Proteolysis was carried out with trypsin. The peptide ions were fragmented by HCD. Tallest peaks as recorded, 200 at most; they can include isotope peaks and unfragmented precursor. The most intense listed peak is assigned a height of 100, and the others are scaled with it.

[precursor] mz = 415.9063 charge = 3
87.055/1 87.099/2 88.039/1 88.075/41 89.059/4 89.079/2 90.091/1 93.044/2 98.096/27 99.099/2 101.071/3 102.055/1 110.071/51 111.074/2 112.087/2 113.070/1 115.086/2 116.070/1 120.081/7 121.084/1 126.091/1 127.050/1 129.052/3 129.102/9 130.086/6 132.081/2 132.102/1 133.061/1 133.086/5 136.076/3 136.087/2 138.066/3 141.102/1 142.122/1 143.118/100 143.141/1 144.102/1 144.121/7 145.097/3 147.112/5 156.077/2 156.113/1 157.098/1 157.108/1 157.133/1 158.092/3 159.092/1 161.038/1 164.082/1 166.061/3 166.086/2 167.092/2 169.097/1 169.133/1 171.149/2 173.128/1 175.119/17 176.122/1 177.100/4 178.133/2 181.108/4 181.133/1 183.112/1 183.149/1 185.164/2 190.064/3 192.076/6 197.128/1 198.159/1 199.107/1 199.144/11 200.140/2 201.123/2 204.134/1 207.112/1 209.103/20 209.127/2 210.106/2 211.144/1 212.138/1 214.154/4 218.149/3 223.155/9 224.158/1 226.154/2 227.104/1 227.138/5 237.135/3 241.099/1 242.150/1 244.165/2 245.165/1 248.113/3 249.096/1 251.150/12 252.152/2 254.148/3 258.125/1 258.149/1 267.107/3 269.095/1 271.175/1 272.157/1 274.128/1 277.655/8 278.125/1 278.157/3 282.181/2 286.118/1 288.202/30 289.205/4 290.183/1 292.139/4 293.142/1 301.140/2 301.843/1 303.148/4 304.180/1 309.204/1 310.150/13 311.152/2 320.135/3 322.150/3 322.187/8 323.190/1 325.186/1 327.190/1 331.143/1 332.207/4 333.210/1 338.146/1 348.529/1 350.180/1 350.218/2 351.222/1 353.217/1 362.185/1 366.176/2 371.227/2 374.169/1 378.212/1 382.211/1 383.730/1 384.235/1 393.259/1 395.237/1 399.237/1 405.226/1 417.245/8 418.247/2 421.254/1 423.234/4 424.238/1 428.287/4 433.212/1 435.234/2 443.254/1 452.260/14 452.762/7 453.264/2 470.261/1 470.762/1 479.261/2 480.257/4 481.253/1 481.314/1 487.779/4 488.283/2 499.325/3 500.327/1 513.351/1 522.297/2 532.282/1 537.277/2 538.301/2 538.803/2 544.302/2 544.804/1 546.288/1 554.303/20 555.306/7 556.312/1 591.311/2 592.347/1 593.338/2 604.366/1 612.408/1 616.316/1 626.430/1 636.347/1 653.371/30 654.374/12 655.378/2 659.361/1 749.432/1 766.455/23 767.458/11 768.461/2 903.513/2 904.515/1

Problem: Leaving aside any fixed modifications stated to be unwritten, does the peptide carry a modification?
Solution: Yep: carbamidomethylation on the N-terminus.

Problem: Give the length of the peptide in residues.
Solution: Peptide length = 10 residues.

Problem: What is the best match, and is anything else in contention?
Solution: (cam)-ITAHLVHELR (confidence 90%)

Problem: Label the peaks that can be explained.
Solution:
* 175.119 = y1
* 288.202 = y2
* 209.127 = y3(2+)
* 554.303 = y4
* 277.655 = y4(2+)
* 653.371 = y5
* 327.190 = y5(2+)
* 766.455 = y6
* 383.730 = y6(2+)
* 903.513 = y7
* 452.260 = y7(2+)
* 301.843 = y7(3+)
* 487.779 = y8(2+)
* 538.301 = y9(2+)
* 272.157 = b2
* 480.257 = b4
* 593.338 = b5
* 157.108 = y1-18
* 158.092 = y1-17
* 271.175 = y2-17
* 399.237 = y3-18
* 537.277 = y4-17
* 636.347 = y5-17
* 749.432 = y6-17
* 443.254 = y7-18(2+)
* 479.261 = y8-17(2+)
* 254.148 = b2-18
* 325.186 = b3-18
* 143.118 = a1
* 244.165 = a2
* 181.108 = AH-28 internal
* 209.103 = AH internal
* 223.155 = HL-28 internal
* 237.135 = VH internal
* 249.096 = HE-18 internal
* 251.150 = HL internal
* 267.107 = HE internal
* 292.139 = TAH-18 internal
* 310.150 = TAH internal
* 322.187 = AHL internal
* 350.218 = HLV internal
* 366.176 = VHE internal
* 421.254 = AHLV internal
* 423.234 = TAHL internal
* 102.055 = Imm-E
* 110.071 = Imm-H
* 112.087 = Imm-R-17
* 111.074 = Imm-H 13C
* 144.121 = a1 13C
* 176.122 = y1 13C
* 210.106 = AH internal 13C
* 224.158 = HL-28 internal 13C
* 252.152 = HL internal 13C
* 278.157 = y4(2+) 13C
* 289.205 = y2 13C
* 293.142 = TAH-18 internal 13C
* 311.152 = TAH internal 13C
* 323.190 = AHL internal 13C
* 351.222 = HLV internal 13C
* 384.235 = y6(2+) 13C
* 424.238 = TAHL internal 13C
* 452.762 = y7(2+) 13C
* 453.264 = y7(2+) 13C2
* 488.283 = y8(2+) 13C
* 538.803 = y9(2+) 13C
* 555.306 = y4 13C
* 556.312 = y4 13C2
* 654.374 = y5 13C
* 655.378 = y5 13C2
* 767.458 = y6 13C
* 768.461 = y6 13C2
* 904.515 = y7 13C